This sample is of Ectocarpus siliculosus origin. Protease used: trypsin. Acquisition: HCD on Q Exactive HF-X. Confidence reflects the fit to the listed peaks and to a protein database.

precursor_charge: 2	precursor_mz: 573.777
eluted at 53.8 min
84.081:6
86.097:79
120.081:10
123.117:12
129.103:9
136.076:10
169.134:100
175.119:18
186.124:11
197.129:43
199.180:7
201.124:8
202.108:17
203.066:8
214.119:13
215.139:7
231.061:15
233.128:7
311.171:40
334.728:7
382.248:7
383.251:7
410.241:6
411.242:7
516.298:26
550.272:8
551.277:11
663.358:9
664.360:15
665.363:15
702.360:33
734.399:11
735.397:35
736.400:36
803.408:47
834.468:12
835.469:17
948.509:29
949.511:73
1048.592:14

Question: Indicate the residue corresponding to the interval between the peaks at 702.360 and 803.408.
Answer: Observed 101.048, residue mass 101.048, matched to threonine (T).

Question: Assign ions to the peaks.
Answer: {"86.10": "imm(L/I)", "175.12": "y1", "203.07": "a2", "231.06": "b2", "516.30": "y4", "702.36": "y6", "803.41": "y7"}

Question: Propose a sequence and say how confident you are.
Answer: DDITGEPLMR
Estimated confidence: confident, 99%
Probable second peptide in the scan: PVNVAINGFGR, 2+, precursor 572.32. Ions: b2 197.13, b3 311.17, b4 410.24, y5 550.27, y6 663.36, y7 734.40